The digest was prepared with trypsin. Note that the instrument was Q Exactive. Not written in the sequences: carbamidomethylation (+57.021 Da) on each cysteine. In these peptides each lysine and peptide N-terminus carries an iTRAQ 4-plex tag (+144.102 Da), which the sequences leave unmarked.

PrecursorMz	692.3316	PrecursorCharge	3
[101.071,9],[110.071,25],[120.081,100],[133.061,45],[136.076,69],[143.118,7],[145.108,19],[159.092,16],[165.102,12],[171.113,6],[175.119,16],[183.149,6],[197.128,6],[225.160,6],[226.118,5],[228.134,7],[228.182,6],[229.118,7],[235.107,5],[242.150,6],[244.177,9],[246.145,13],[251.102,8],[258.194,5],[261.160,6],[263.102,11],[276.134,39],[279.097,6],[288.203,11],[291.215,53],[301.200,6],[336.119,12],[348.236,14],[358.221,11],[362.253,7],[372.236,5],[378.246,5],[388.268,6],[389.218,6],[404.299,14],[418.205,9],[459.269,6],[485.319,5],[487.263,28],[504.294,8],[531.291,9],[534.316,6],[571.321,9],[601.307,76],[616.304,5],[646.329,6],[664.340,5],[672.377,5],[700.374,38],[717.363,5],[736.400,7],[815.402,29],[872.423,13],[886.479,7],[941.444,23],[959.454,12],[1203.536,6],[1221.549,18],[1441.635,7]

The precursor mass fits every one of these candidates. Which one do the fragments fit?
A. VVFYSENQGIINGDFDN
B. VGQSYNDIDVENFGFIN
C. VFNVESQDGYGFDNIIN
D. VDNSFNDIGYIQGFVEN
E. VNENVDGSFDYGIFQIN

Choice E, VNENVDGSFDYGIFQIN. Matched b and y ion counts: 2 for A, 4 for B, 3 for C, 2 for D and 12 for E.

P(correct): 99%
Annotation: imm Q (101.071) | imm F (120.081) | y1 (133.061) | imm Y (136.076) | int(GI-CO) (143.118) | cleaved tag (145.108) | int(GI) (171.113) | y2-H2O (228.134) | y2-NH3 (229.118) | int(SF) (235.107) | int(QI) (242.150) | b1 (244.177) | y2 (246.145) | int(DY-CO) (251.102) | int(IF) (261.160) | int(FD) (263.102) | int(FQ) (276.134) | int(DY) (279.097) | int(DYG) (336.119) | b2 (358.221) | int(IFQ) (389.218) | a3 (459.269) | b3 (487.263) | b4 (601.307) | a5 (672.377) | b5 (700.374) | b6 (815.402) | b7 (872.423) | b8-H2O (941.444) | b8 (959.454) | b10-H2O (1203.536) | b10 (1221.549) | b12 (1441.635)